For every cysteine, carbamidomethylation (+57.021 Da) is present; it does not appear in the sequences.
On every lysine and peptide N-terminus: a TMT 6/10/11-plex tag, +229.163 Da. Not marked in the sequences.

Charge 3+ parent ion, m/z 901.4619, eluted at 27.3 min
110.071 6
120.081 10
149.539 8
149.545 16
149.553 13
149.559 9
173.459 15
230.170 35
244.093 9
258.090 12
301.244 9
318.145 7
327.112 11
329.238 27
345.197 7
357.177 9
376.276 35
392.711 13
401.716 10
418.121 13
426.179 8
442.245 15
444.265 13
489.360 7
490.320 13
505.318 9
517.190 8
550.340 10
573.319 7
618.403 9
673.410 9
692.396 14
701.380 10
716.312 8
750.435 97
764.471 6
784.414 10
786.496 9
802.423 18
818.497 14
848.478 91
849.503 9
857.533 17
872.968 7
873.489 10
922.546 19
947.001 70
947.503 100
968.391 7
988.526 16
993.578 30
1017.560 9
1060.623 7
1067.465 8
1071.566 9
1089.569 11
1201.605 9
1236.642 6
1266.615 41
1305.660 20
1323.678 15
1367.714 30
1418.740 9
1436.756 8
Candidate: QSQQTVSTFSLPCCVPYNK
P(correct): 0.99
Modified residues: only the fixed ones; Molecular formula: C112[13C]8H190N28[15N]2O36S2; Monoisotopic mass: 2701.3610 Da; Explained intensity: 35%; Protein's organism: Homo sapiens; Order not fixed by the main ion series: Q1-Q3, V6-S7, P12-C14, P16-Y17
Explained peaks:
| m/z | ion |
|---|---|
| 376.276 | y1 |
| 490.320 | y2 |
| 750.435 | y4 |
| 849.503 | y5 |
| 1266.615 | y8 |
| 573.319 | b3 |
| 701.380 | b4 |
| 802.423 | b5 |
| 988.526 | b7 |
| 1089.569 | b8 |
| 1236.642 | b9 |
| 1323.678 | b10 |
| 1436.756 | b11 |
| 784.414 | b5-H2O |
| 1071.566 | b8-H2O |
| 1305.660 | b10-H2O |
| 1418.740 | b11-H2O |
| 418.121 | int(PCC) |
| 517.190 | int(PCCV) |
| 120.081 | F immonium |
| 230.170 | tag ion |

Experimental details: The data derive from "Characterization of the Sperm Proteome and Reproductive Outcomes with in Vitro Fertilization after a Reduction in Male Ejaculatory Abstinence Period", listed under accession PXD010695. The origin of the sample is Homo sapiens. Sample details: material: sperm from semen; clinical group: normal. Digested with trypsin. The peptide ions were fragmented by HCD; the mass spectrometer was Orbitrap Fusion.